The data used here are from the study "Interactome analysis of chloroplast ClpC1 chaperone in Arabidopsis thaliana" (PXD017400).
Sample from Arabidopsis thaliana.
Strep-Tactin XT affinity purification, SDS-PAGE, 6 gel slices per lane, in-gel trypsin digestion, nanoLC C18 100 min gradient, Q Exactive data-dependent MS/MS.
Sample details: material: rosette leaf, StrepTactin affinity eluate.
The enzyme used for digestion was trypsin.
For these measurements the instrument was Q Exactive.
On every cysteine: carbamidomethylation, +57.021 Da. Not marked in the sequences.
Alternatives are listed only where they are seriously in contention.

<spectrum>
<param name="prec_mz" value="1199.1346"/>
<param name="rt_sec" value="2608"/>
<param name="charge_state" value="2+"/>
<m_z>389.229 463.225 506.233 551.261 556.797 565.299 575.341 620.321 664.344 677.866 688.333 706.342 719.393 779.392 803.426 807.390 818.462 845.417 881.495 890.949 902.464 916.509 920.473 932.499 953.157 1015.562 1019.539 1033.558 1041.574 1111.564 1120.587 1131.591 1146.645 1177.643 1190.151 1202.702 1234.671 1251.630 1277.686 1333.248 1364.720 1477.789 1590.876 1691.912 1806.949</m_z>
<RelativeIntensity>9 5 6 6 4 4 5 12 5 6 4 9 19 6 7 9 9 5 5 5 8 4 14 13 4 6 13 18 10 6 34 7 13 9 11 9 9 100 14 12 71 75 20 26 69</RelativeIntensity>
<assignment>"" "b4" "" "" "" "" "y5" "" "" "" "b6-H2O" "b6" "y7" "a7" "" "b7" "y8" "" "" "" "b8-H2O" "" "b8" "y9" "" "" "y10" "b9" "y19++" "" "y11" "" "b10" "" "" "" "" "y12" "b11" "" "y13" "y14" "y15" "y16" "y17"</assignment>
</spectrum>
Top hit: TVDFKN[Deamidated]TLLIMTSNVGSSVIEK (very strong, 99%)
Elemental formula: C105H177N25O36S | Calculated mass: 2396.2509 Da | Mass error: +1.6 ppm | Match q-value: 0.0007 | Stretches of unproven order: T1-D3, G16-S17, S18-K22